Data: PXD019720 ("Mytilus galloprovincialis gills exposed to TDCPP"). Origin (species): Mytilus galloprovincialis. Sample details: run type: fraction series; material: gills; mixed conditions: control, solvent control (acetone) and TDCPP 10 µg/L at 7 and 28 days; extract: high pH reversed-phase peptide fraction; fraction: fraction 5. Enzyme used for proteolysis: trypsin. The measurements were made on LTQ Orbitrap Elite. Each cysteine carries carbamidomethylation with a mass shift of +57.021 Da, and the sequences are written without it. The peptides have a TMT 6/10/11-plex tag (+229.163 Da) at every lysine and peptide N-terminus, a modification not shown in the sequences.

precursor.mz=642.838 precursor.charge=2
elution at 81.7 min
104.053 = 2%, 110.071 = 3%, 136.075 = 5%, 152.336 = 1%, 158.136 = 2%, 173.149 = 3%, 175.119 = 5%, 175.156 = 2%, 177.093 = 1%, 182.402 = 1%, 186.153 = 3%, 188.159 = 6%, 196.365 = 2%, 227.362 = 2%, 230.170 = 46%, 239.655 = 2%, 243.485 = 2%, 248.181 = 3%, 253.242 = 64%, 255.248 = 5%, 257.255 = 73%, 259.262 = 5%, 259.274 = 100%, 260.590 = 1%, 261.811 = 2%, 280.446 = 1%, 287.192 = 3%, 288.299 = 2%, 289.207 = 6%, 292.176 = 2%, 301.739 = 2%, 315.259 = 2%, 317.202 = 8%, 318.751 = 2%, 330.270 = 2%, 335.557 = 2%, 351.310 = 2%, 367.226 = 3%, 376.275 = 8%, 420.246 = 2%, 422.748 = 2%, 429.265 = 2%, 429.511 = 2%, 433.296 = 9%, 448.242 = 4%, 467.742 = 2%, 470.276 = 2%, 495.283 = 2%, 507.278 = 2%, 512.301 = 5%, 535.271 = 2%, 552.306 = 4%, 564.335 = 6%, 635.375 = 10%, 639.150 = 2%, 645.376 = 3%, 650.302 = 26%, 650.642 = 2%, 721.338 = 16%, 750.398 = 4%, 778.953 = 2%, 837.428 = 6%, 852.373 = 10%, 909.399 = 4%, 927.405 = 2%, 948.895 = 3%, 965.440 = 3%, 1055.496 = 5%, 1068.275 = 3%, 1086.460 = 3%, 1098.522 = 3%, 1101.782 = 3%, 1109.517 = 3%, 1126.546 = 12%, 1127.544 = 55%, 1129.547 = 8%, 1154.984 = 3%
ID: SMSDAMGK [confident, 99%]
PTMs: only the fixed ones
Theoretical neutral mass: 1283.6619 Da
Source protein: ATP-citrate synthase (MGAL_10B008351, A0A8B6DV70)
Measured neutral mass: 1283.661 Da
Fragment ions:
y_1: 376.28
y_2: 433.30
y_3: 564.34
y_4: 635.38
y_5: 750.40
y_6: 837.43
b_1: 317.20
b_2: 448.24
b_3: 535.27
b_4: 650.30
b_5: 721.34
b_6: 852.37
b_7: 909.40
a_1: 289.21
a_2: 420.25
a_3: 507.28
imm M: 104.05
tag ion: 230.17